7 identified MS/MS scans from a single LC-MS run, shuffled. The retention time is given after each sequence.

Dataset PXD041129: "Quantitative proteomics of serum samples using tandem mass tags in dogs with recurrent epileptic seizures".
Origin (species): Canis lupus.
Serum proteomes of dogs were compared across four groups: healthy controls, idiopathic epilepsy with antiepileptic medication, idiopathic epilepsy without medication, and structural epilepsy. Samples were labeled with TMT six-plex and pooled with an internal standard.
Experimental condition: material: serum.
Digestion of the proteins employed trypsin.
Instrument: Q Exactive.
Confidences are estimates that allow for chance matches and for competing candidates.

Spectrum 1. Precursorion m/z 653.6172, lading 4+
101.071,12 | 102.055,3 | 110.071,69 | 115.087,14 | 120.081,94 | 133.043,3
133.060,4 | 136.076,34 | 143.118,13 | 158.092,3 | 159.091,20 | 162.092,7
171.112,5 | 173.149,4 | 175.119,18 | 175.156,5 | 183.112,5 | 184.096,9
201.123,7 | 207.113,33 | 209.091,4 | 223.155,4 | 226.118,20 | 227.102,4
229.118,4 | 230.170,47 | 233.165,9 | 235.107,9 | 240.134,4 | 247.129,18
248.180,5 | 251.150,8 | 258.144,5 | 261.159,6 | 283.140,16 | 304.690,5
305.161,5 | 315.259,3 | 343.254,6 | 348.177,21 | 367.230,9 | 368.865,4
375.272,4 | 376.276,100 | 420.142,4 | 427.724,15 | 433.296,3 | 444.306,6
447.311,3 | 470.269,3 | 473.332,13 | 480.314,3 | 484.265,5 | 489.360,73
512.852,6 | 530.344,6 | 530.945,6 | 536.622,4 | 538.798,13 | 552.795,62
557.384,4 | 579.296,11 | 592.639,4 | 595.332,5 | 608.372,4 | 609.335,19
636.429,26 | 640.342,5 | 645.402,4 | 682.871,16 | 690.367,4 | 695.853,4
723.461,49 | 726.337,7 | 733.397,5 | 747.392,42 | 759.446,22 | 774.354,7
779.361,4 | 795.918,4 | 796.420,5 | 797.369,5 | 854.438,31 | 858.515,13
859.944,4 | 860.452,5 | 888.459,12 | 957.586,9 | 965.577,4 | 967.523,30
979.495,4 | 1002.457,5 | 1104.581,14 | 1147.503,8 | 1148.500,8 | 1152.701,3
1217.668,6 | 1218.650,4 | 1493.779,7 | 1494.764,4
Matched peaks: y1+ (376.276) | y2+ (489.360) | y3+ (636.429) | y4+ (723.461) | b1+ (367.230) | b2+ (480.314) | b3+ (608.372) | b3++ (304.690) | b5+ (854.438) | b5++ (427.724) | b6+ (967.523) | b6++ (484.265) | b7+ (1104.581) | b7++ (552.795) | b7+++ (368.865) | b8+ (1217.668) | b8++ (609.335) | b9++ (682.871) | b10+ (1493.779) | b10++ (747.392) | b11++ (795.918) | b11+++ (530.945) | b12++ (859.944) | b13++ (888.459) | b13+++ (592.639) | internal GI-CO (143.118) | internal GI (171.112) | internal IS-H2O (183.112) | internal IS (201.123) | internal SF-CO (207.113) | internal EP-H2O (209.091) | internal IH-CO (223.155) | internal PQ (226.118) | internal EP (227.102) | internal DI (229.118) | internal IF-CO (233.165) | internal SF (235.107) | internal GIS-H2O (240.134) | internal IH (251.150) | internal GIS (258.144) | internal IF (261.159) | internal PQG (283.140) | Imm-Q (101.071) | Imm-E (102.055) | Imm-H (110.071) | Imm-F (120.081) | tag ion (230.170) | b11++ M+1 (796.420) | b12++ M+1 (860.452)
Sequence: (+229.16)-HLQMDIHIFEPQGISFLK(+229.16), firm
RT (min): 90.0

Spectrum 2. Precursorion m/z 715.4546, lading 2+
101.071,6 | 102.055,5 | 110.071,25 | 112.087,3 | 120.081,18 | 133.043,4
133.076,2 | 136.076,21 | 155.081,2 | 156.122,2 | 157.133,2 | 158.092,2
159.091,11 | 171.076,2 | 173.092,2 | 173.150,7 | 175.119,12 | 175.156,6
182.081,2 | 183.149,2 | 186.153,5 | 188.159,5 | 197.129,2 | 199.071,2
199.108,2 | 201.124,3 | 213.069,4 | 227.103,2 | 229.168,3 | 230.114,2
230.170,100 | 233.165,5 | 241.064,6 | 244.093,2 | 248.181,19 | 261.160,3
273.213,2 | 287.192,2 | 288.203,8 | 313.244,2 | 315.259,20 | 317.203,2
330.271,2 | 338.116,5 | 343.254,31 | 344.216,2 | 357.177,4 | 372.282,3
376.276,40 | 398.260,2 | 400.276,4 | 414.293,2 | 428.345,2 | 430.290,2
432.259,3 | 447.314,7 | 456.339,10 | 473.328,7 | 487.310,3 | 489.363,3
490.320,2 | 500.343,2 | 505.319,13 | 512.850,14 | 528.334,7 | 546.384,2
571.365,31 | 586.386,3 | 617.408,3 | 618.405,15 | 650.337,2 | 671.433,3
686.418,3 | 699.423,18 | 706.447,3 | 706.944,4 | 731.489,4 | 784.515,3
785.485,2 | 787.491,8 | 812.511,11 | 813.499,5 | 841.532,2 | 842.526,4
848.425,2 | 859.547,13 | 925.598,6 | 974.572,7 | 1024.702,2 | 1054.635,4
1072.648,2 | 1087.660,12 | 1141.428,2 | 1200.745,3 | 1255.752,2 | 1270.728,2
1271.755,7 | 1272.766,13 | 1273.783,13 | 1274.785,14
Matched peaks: y1+ (376.276) | y2+ (505.319) | y3+ (618.405) | y4+ (731.489) | y5+ (859.547) | y6+ (974.572) | y7+ (1087.660) | b1+ (343.254) | b2+ (456.339) | b3+ (571.365) | b4+ (699.423) | b5+ (812.511) | b6+ (925.598) | b7+ (1054.635) | y2-H2O+ (487.310) | y5-H2O+ (841.532) | y5-NH3+ (842.526) | a1+ (315.259) | a2+ (428.345) | a4+ (671.433) | a5+ (784.515) | prec-H2O++ (706.447) | prec-NH3++ (706.944) | internal IDQ (357.177) | Imm-Q (101.071) | Imm-E (102.055) | tag ion (230.170)
Sequence: (+229.16)-IIDQIIEK(+229.16), firm
RT (min): 81.9

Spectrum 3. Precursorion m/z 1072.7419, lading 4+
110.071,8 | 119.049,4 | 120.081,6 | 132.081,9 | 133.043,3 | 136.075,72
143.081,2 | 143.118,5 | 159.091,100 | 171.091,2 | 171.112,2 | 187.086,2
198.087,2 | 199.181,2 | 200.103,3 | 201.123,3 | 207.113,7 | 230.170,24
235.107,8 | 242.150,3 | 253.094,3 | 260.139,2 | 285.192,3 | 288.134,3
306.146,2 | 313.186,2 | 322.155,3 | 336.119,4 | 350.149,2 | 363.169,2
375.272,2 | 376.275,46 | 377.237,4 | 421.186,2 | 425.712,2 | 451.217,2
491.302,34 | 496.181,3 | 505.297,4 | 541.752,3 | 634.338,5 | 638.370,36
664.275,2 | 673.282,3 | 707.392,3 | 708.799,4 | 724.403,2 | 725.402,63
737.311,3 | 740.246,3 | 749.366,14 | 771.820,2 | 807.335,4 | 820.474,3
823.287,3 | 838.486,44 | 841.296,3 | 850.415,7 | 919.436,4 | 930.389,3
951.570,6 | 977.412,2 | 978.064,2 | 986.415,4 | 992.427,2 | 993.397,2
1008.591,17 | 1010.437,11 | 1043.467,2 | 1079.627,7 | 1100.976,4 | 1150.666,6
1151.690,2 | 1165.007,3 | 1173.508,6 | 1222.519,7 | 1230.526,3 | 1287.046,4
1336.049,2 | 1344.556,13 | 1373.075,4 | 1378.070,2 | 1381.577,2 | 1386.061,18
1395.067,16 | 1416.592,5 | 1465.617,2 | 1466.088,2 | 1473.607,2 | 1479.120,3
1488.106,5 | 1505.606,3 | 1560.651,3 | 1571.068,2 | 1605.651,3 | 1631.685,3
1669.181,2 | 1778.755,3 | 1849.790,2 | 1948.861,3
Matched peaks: y1+ (376.275) | y2+ (491.302) | y3+ (638.370) | y4+ (725.402) | y5+ (838.486) | y6+ (951.570) | y7+ (1008.591) | y8+ (1079.627) | y9+ (1150.666) | b1+ (377.237) | b2+ (505.297) | b3+ (634.338) | b4+ (749.366) | b5+ (850.415) | b6+ (1010.437) | b7+ (1173.508) | b8+ (1230.526) | b10+ (1416.592) | b11+ (1473.607) | b12+ (1560.651) | b13+ (1631.685) | b14+ (1778.755) | b15+ (1849.790) | b16+ (1948.861) | b17++ (1043.467) | b18++ (1100.976) | b19++ (1165.007) | b20++ (1222.519) | b21++ (1287.046) | b22++ (1344.556) | b23++ (1395.067) | b24++ (1488.106) | b28++ (1669.181) | y4-H2O+ (707.392) | y5-H2O+ (820.474) | b6-H2O+ (992.427) | b22-NH3++ (1336.049) | b23-H2O++ (1386.061) | b24-H2O++ (1479.120) | internal AA (143.081) | internal AV-CO (143.118) | internal AV (171.112) | internal AAG (200.103) | internal LS (201.123) | internal YA-CO (207.113) | internal YA (235.107) | internal AGI (242.150) | internal HD (253.094) | internal TW-CO (260.139) | internal TW (288.134) | internal SAF (306.146) | internal AAGI (313.186) | internal WY-CO (322.155) | internal YGD (336.119) | internal WY (350.149) | internal GSAF (363.169) | internal WYA (421.186) | internal HDQD (496.181) | Imm-H (110.071) | Imm-F (120.081) | Imm-C(cam) (133.043) | Imm-Y (136.075) | Imm-W (159.091) | tag ion (230.170)
Sequence: (+229.16)-FQEDTC(+57.02)YGDAGSAFAVHDQDEDTWYAAGILSFDK(+229.16), firm
RT (min): 99.5

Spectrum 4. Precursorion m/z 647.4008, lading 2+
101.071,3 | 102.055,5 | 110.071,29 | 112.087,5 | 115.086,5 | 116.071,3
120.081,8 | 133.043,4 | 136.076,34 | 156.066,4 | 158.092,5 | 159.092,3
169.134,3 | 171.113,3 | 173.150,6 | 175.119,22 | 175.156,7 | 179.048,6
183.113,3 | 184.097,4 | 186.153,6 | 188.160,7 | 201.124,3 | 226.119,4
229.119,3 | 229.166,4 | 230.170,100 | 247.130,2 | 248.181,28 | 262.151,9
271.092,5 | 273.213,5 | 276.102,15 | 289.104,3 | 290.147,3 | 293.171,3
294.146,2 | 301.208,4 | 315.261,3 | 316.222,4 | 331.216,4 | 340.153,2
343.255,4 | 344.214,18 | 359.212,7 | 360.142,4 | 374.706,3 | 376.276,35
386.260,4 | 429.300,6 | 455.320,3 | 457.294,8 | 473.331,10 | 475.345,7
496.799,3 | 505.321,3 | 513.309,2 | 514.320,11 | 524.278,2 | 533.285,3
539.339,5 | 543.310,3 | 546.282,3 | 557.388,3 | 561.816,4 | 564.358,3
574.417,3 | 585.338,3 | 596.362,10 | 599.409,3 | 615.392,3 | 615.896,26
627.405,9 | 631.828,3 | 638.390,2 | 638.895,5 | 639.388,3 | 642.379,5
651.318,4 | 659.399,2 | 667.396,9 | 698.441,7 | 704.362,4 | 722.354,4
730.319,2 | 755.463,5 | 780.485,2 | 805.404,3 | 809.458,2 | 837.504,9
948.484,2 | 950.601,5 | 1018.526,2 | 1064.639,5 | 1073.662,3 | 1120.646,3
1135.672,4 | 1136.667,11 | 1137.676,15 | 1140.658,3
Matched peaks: y1+ (376.276) | y2+ (539.339) | y3+ (596.362) | y4+ (667.396) | y5+ (780.485) | y6+ (837.504) | b1+ (344.214) | b2+ (457.294) | b3+ (514.320) | b4+ (627.405) | b5+ (698.441) | b6+ (755.463) | a1+ (316.222) | a2+ (429.300) | a4+ (599.409) | prec-H2O++ (638.390) | prec-NH3++ (638.895) | Imm-Y (136.076) | tag ion (230.170)
Sequence: (+229.16)-NLGLAGYK(+229.16), firm
RT (min): 66.5

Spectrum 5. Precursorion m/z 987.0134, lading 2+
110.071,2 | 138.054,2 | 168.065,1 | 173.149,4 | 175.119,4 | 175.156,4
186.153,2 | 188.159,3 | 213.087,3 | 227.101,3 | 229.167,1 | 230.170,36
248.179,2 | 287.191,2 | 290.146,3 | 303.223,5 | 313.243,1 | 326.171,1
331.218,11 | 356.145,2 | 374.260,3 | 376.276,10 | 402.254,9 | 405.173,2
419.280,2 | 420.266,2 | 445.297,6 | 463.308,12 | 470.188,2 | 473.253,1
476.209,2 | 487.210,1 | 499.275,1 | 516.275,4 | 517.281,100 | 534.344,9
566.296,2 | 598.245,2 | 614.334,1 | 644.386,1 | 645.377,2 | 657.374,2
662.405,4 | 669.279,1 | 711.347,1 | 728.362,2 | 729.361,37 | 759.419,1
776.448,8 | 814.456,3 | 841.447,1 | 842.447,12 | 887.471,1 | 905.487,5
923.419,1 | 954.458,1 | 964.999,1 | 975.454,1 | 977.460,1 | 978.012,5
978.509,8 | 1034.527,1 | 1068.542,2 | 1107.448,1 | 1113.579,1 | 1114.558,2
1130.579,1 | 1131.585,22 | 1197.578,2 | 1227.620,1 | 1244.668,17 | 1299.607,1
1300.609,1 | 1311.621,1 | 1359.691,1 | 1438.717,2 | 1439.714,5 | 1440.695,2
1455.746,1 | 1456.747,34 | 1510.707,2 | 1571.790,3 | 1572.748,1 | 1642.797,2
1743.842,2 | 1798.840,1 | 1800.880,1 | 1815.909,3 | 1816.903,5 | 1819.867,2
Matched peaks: y1+ (376.276) | y2+ (463.308) | y3+ (534.344) | y4+ (662.405) | y5+ (776.448) | y6+ (905.487) | y7+ (1034.527) | y8+ (1131.585) | y8++ (566.296) | y9+ (1244.668) | y10+ (1359.691) | y11+ (1456.747) | y13+ (1642.797) | b1+ (331.218) | b2+ (402.254) | b3+ (517.281) | b4+ (614.334) | b5+ (729.361) | b6+ (842.447) | b8+ (1068.542) | b9+ (1197.578) | b10+ (1311.621) | y2-H2O+ (445.297) | y4-H2O+ (644.386) | y4-NH3+ (645.377) | y5-NH3+ (759.419) | y6-H2O+ (887.471) | y8-H2O+ (1113.579) | y8-NH3+ (1114.558) | y11-NH3+ (1439.714) | b3-H2O+ (499.275) | b5-H2O+ (711.347) | a1+ (303.223) | a2+ (374.260) | a6+ (814.456) | prec-H2O++ (978.012) | prec-NH3++ (978.509) | internal DP (213.087) | internal PE (227.101) | internal PDL (326.171) | internal PEE (356.145) | internal PEEN (470.188) | internal PEENQ (598.245) | internal PEENQA (669.279) | tag ion (230.170)
Sequence: (+229.16)-TADPDLPEENQASK(+229.16), firm
RT (min): 56.3

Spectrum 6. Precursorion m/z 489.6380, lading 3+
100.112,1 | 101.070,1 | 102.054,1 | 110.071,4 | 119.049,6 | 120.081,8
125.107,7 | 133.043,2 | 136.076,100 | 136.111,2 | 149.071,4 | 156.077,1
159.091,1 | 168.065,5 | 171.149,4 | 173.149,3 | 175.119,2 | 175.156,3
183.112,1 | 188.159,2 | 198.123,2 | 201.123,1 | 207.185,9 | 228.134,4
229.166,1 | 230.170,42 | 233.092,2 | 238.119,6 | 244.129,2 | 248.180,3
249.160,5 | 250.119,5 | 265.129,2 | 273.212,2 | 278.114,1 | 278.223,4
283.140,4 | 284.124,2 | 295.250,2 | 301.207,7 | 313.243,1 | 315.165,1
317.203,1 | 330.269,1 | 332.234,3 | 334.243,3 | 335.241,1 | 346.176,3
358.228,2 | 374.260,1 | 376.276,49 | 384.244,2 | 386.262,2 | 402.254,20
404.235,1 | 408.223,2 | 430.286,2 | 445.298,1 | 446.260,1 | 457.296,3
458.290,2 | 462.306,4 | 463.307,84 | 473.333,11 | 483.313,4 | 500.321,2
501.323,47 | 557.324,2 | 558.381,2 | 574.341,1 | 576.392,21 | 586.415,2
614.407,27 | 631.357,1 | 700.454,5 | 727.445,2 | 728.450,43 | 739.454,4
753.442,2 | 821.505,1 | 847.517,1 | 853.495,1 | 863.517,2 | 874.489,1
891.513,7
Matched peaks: y1+ (376.276) | y2+ (463.307) | y3+ (576.392) | y4+ (739.454) | y5+ (853.495) | b1+ (301.207) | b2+ (402.254) | b3+ (501.323) | b4+ (614.407) | b5+ (728.450) | b6+ (891.513) | y2-H2O+ (445.298) | y3-H2O+ (558.381) | b2-H2O+ (384.244) | b3-H2O+ (483.313) | b6-NH3+ (874.489) | a1+ (273.212) | a2+ (374.260) | a3+ (473.333) | a4+ (586.415) | a5+ (700.454) | a6+ (863.517) | internal TV-H2O (183.112) | internal TV (201.123) | internal LN (228.134) | internal NY-CO (250.119) | internal NY (278.114) | Imm-Y (136.076) | tag ion (230.170)
Sequence: (+229.16)-ATVLNYLSK(+229.16), firm
RT (min): 79.2

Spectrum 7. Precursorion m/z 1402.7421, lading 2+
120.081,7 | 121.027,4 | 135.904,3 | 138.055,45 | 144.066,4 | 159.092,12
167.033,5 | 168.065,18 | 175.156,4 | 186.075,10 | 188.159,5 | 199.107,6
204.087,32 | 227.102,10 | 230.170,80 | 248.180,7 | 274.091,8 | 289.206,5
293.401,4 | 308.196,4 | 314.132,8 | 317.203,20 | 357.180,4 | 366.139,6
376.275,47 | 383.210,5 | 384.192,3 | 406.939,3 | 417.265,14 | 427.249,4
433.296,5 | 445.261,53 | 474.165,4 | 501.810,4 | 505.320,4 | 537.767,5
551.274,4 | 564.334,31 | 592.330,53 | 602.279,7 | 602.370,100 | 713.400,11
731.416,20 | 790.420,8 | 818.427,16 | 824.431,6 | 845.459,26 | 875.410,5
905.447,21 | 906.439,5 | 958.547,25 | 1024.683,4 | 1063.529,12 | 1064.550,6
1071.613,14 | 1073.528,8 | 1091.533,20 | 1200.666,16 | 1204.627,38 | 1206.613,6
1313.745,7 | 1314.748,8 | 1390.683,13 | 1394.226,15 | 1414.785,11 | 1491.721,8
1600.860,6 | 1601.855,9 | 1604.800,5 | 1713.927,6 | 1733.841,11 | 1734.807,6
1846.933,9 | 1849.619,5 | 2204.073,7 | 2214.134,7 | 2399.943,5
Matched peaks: y1+ (376.275) | y2+ (505.320) | y3+ (602.370) | y4+ (731.416) | y5+ (845.459) | y6+ (958.547) | y7+ (1071.613) | y8+ (1200.666) | y9+ (1313.745) | y10+ (1414.785) | y11+ (1600.860) | b1+ (317.203) | b2+ (445.261) | b3+ (592.330) | b5+ (818.427) | b6+ (905.447) | b7+ (1091.533) | b8+ (1204.627) | b9+ (1390.683) | b10+ (1491.721) | b11+ (1604.800) | b12+ (1733.841) | b13+ (1846.933) | y4-H2O+ (713.400) | b2-H2O+ (427.249) | b7-H2O+ (1073.528) | a1+ (289.206) | a2+ (417.265) | a3+ (564.334) | prec-NH3++ (1394.226) | internal PE-CO (199.107) | internal PE (227.102) | internal PES (314.132) | Imm-F (120.081) | Imm-W (159.092) | tag ion (230.170) | y9+ M+1 (1314.748) | y11+ M+1 (1601.855)
Sequence: (+229.16)-SQFPESWLWTIEILNEPEK(+229.16), good
RT (min): 112.8